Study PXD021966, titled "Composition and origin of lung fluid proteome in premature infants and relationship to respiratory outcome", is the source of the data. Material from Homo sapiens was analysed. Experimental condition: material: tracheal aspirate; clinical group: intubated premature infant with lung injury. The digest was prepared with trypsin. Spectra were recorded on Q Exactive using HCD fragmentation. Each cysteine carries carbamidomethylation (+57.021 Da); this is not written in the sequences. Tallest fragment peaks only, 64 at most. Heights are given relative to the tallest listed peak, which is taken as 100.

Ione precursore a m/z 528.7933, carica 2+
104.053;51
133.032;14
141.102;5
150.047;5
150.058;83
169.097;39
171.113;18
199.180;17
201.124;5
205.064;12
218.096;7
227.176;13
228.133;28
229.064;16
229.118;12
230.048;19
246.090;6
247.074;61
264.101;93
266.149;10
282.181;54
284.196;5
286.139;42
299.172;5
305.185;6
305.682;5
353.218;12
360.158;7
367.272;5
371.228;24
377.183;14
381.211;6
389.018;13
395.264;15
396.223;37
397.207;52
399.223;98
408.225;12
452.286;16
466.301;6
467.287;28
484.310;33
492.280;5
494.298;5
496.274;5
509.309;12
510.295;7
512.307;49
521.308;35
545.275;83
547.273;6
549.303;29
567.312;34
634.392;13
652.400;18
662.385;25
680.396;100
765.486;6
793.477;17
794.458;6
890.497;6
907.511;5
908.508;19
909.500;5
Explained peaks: immonium M = 104.053; internal-PA-CO = 141.102; y_1 = 150.058; internal-PA = 169.097; b_2 = 171.113; internal-LD-CO = 201.124; internal-LN = 228.133; internal-LD = 229.118; y_2-H2O = 246.090; y_2-NH3 = 247.074; y_2 = 264.101; internal-LPA = 282.181; b_3 = 284.196; internal-GLD = 286.139; internal-ALN = 299.172; y_3-NH3 = 360.158; a_4 = 371.228; y_3 = 377.183; b_4-H2O = 381.211; internal-LPAL = 395.264; internal-PALN = 396.223; internal-DLPA = 397.207; b_4 = 399.223; a_5 = 484.310; b_5-H2O = 494.298; b_5 = 512.307; y_5 = 545.275; a_7 = 652.400; b_7-H2O = 662.385; b_7 = 680.396; a_8 = 765.486; b_8 = 793.477; b_9-NH3 = 890.497
Candidate peptides:
* IGLDLPALNM [near certain, 99%]
Chemical formula: C47H81N11O14S | Monoisotopic mass: 1055.5685 Da | Error: +3.3 ppm | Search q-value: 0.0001